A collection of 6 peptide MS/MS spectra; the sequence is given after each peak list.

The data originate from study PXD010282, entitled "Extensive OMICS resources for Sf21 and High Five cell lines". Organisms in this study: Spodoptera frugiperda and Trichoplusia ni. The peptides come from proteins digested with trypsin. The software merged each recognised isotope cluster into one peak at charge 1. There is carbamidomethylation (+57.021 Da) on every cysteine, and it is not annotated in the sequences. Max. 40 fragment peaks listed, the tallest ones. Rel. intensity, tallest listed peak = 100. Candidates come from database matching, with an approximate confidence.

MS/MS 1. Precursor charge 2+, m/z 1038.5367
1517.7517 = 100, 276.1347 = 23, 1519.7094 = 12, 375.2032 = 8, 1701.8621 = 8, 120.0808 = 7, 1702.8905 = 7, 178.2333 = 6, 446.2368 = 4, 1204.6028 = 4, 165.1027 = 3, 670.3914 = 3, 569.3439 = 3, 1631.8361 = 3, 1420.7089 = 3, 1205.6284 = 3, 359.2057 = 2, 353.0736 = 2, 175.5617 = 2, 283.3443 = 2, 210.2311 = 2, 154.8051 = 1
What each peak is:
| m/z | ion |
|---|---|
| 359.2057 | y3 |
| 569.3439 | y5 |
| 670.3914 | y6 |
| 1204.6028 | y10 |
| 1420.7089 | y12 |
| 1517.7517 | y13 |
| 1701.8621 | y15 |
| 276.1347 | b2 |
| 375.2032 | b3 |
| 446.2368 | b4 |
| 120.0808 | imm F |
Top hit: FQVALPTDYELETPLPSR, firm, 99%

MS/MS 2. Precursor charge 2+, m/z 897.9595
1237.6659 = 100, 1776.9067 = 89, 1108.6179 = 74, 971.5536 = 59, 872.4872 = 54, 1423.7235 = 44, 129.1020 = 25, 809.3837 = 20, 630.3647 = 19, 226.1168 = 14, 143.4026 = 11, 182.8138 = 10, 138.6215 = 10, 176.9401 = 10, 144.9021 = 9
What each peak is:
| m/z | ion |
|---|---|
| 630.3647 | y5 |
| 872.4872 | y7 |
| 971.5536 | y8 |
| 1108.6179 | y9 |
| 1237.6659 | y10 |
| 1423.7235 | y11 |
Top hit: ENKWEHVIEVINER, good, 90%

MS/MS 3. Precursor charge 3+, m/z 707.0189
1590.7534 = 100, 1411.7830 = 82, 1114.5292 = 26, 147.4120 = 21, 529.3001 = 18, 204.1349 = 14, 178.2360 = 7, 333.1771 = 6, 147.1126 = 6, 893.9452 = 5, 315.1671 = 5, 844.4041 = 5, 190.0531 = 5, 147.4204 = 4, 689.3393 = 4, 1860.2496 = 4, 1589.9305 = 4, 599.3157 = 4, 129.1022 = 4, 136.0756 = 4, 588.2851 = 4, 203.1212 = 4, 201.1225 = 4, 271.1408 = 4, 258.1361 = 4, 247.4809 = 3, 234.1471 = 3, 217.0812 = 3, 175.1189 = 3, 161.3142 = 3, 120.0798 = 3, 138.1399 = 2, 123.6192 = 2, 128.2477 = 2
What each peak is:
| m/z | ion |
|---|---|
| 147.1126 | y1 |
| 204.1349 | y2 |
| 333.1771 | y3 |
| 529.3001 | y5 |
| 258.1361 | b4^2+ |
| 1114.5292 | b9 |
| 1590.7534 | b13 |
| 844.4041 | b14^2+ |
| 893.9452 | b15^2+ |
| 129.1022 | y1-18 |
| 315.1671 | y3-18 |
| 120.0798 | imm F |
Top hit: RRSDENIQDLTFDPVEGK, good, 90%

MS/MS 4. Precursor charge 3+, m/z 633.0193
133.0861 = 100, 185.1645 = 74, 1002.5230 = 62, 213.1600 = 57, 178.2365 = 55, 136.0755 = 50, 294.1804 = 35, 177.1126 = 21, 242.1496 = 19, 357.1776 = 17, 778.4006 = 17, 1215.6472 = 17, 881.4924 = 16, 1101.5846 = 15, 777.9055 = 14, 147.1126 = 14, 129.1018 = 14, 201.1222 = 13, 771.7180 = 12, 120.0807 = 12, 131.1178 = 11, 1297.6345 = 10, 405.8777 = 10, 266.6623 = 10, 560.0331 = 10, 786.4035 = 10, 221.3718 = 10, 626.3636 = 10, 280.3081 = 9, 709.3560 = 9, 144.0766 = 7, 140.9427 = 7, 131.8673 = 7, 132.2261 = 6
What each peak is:
| m/z | ion |
|---|---|
| 147.1126 | y1 |
| 294.1804 | y2 |
| 1002.5230 | y8 |
| 1101.5846 | y9 |
| 1215.6472 | y10 |
| 786.4035 | y13^2+ |
| 213.1600 | b2 |
| 129.1018 | y1-18 |
| 185.1645 | a2 |
| 201.1222 | VT internal |
| 242.1496 | LQ internal |
| 357.1776 | LQD internal |
| 120.0807 | imm F |
Top hit: VLLQDLNVTEDHLIFK, good, 90%

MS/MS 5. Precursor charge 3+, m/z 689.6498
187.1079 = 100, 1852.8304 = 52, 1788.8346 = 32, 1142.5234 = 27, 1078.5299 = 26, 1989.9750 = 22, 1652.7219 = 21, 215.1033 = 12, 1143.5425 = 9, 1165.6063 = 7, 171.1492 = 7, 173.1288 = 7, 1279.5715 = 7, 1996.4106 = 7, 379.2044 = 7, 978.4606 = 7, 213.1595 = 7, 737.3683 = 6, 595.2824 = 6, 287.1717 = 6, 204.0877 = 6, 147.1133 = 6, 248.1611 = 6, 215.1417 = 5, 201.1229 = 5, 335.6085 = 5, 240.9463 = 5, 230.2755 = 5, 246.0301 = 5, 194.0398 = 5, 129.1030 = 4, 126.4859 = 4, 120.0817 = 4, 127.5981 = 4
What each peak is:
| m/z | ion |
|---|---|
| 147.1133 | y1 |
| 248.1611 | y2 |
| 379.2044 | y3 |
| 595.2824 | y5 |
| 1142.5234 | y10 |
| 1279.5715 | y11 |
| 1652.7219 | y14 |
| 1852.8304 | y16 |
| 215.1033 | b2 |
| 129.1030 | y1-18 |
| 1078.5299 | y10-64 |
| 1788.8346 | y16-64 |
| 187.1079 | a2 |
| 173.1288 | SI-28 internal |
| 201.1229 | SI internal |
| 120.0817 | imm F |
Top hit: DVSINCVHPGFVM[Oxidation]TDMTK, good, 90%

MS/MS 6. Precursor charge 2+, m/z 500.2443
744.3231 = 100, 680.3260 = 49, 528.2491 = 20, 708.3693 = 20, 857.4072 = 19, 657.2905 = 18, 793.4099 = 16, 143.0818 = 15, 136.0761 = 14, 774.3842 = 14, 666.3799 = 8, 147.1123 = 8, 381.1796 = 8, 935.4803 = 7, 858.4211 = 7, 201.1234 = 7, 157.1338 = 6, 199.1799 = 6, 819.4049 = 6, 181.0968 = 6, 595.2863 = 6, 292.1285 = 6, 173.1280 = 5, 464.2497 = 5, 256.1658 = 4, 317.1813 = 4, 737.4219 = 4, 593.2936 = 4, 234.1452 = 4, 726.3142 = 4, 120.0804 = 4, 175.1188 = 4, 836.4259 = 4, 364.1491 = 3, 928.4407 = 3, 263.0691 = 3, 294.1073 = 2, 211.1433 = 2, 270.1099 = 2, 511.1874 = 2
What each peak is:
| m/z | ion |
|---|---|
| 147.1123 | y1 |
| 234.1452 | y2 |
| 381.1796 | y3 |
| 528.2491 | y4 |
| 657.2905 | y5 |
| 744.3231 | y6 |
| 857.4072 | y7 |
| 928.4407 | y8 |
| 143.0818 | b2 |
| 256.1658 | b3 |
| 317.1813 | y3-64 |
| 464.2497 | y4-64 |
| 593.2936 | y5-64 |
| 680.3260 | y6-64 |
| 726.3142 | y6-18 |
| 793.4099 | y7-64 |
| 173.1280 | IS-28 internal |
| 201.1234 | IS internal |
| 364.1491 | SEF internal |
| 511.1874 | SEFM[Oxidation] internal |
| 120.0804 | imm F |
Top hit: AAISEFM[Oxidation]SK, firm, 99%